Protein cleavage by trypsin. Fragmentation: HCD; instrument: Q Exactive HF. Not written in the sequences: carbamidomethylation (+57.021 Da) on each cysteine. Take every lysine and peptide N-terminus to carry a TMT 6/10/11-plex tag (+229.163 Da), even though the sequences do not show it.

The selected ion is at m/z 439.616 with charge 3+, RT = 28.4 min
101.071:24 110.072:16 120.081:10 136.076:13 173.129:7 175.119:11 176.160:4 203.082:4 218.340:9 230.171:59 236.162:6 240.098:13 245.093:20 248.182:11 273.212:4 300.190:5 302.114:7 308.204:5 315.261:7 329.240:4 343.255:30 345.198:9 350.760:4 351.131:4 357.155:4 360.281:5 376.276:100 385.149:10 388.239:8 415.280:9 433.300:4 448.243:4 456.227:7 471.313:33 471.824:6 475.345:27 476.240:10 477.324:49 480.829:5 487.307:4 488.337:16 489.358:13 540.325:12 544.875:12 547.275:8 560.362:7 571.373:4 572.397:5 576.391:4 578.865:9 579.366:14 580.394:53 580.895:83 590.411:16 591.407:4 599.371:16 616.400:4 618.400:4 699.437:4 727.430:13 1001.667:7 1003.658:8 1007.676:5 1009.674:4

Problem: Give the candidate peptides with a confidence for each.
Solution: IQQQLTK [almost certain]

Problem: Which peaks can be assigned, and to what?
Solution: y1+ at 376.276, y2+ at 477.324, y3+ at 590.411, b1+ at 343.255, b2+ at 471.313, b3+ at 599.371, b4+ at 727.430, y3-H2O+ at 572.397, a1+ at 315.261, a3+ at 571.373, a4+ at 699.437, immonium Q at 101.071, cleaved tag at 230.171

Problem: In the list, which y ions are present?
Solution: y1, y2 and y3.

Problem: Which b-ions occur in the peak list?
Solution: b1, b2, b3 and b4.

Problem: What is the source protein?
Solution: Sphingosine-1-phosphate lyase 1 (Sgpl1, Q8CHN6), residues 88 to 94.